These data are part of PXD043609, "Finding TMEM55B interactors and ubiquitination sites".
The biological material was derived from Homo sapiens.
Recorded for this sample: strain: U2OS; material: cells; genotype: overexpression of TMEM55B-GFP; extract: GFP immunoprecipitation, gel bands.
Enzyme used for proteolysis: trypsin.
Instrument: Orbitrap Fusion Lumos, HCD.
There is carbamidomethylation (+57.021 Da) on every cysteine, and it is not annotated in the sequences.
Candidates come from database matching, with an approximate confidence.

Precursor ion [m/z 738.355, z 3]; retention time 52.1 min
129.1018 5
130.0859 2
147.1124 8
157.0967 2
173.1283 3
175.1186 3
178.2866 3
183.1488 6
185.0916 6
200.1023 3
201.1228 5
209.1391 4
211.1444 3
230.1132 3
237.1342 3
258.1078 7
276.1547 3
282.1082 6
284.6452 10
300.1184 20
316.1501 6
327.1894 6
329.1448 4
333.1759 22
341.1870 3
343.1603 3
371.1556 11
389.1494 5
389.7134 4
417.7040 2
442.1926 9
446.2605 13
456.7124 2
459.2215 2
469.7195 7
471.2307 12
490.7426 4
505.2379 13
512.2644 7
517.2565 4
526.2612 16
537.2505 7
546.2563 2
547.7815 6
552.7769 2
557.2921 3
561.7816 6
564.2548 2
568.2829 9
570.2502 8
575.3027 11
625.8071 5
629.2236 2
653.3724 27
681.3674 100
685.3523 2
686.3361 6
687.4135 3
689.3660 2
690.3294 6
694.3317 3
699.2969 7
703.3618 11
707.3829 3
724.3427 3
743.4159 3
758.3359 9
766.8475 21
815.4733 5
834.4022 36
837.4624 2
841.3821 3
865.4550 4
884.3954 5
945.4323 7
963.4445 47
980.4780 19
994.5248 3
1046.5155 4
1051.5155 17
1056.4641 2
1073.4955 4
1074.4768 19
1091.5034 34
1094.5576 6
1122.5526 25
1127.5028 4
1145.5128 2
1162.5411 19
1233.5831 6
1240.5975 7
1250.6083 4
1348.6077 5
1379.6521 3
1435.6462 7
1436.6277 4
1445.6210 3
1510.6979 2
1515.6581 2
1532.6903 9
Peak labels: b6 681.3674 | y8 963.4445 | y7 834.4022 | y9 1091.5034 | a6 653.3724 | b11 1122.5526 | y3 333.1759 | y14++ 766.8475 | internal PSD 300.1184 | b9 980.4780 | y10 1162.5411 | y9-NH3 1074.4768 | b10 1051.5155 | b10++ 526.2612 | y4 446.2605 | b4 471.2307 | internal PSDA 371.1556 | y6 703.3618 | y5 575.3027 | b5++ 284.6452 | b5 568.2829 | y14-NH3++ 758.3359 | y14 1532.6903 | internal PSDAA 442.1926 | y1 147.1124 | internal PSDAAQ 570.2502 | y13 1435.6462 | y9-H2O++ 537.2505 | internal QE 258.1078 | y8-H2O 945.4323 | internal PS 185.0916 | b13++ 690.3294 | b11++ 561.7816 | internal PSD-H2O 282.1082 | y6-NH3 686.3361 | internal PI-CO 183.1488 | y11 1233.5831 | y3-NH3 316.1501 | a11 1094.5576 | b12++ 625.8071 | y12 1348.6077 | b16++ 884.3954 | internal QEM 389.1494 | y1-H2O 129.1018 | y9-H2O 1073.4955 | b9++ 490.7426 | b7++ 389.7134 | b12 1250.6083 | b8 865.4550 | internal AQE 329.1448 | b10-H2O++ 517.2565 | b6++ 341.1870 | internal AQ 200.1023 | y2 276.1547 | y5-H2O 557.2921 | internal PI 211.1444 | b13 1379.6521 | internal QE-CO 230.1132 | b14 1510.6979 | y1-NH3 130.0859 | y9++ 546.2563 | y6-H2O 685.3523 | y7++ 417.7040 | y10-NH3 1145.5128 | y14-NH3 1515.6581 | b11-H2O++ 552.7769 | a8 837.4624 | internal PS-CO 157.0967
What it could be:
#1 GRQEPIPSDAAQEMQELGEK, probability 99%
Mods: none
Molecular formula: C91H149N27O35S
Calculated monoisotopic mass: 2212.0430 Da
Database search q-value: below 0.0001
Taxon: Homo sapiens
Stretches of unproven order: G1-E4